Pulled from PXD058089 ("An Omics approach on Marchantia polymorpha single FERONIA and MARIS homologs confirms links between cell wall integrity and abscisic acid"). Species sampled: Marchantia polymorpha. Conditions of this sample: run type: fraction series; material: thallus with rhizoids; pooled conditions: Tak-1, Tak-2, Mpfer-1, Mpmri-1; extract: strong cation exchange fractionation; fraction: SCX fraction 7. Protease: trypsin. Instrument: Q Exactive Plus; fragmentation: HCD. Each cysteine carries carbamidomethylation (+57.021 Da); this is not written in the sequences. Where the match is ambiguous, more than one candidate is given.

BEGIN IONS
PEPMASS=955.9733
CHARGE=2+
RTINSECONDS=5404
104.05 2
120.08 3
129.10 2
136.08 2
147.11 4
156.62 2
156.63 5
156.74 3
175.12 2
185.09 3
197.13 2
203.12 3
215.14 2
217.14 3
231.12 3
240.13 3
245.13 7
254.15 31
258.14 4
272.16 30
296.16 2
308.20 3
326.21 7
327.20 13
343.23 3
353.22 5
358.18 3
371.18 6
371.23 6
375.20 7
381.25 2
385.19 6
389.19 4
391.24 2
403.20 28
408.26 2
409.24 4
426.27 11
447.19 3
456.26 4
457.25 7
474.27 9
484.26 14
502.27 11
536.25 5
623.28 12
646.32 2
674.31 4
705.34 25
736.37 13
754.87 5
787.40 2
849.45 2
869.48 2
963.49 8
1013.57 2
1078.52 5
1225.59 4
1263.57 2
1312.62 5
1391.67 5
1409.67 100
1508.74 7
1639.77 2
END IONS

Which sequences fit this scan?
GTLMVPSFDNILSGCTAK
Confidence: 99%

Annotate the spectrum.
immonium M = 104.05, immonium F = 120.08, y1-H2O = 129.10, y1 = 147.11, internal-PS = 185.09, internal-VP = 197.13, internal-MV-CO = 203.12, internal-TL = 215.14, internal-LM-CO = 217.14, internal-MV = 231.12, internal-LSG-H2O = 240.13, internal-LM = 245.13, b3-H2O = 254.15, internal-LSG = 258.14, b3 = 272.16, internal-ILSG = 371.23, a4 = 375.20, b4-H2O = 385.19, b4 = 403.20, internal-PSFD = 447.19, a5 = 474.27, b5-H2O = 484.26, b5 = 502.27, y5 = 536.25, y6 = 623.28, internal-PSFDNI = 674.31, y13²⁺ = 705.34, y7 = 736.37, y14²⁺ = 754.87, y8 = 849.45, y9 = 963.49, y10 = 1078.52, y11 = 1225.59, y12 = 1312.62, y13-H2O = 1391.67, y13 = 1409.67, y14 = 1508.74, y15 = 1639.77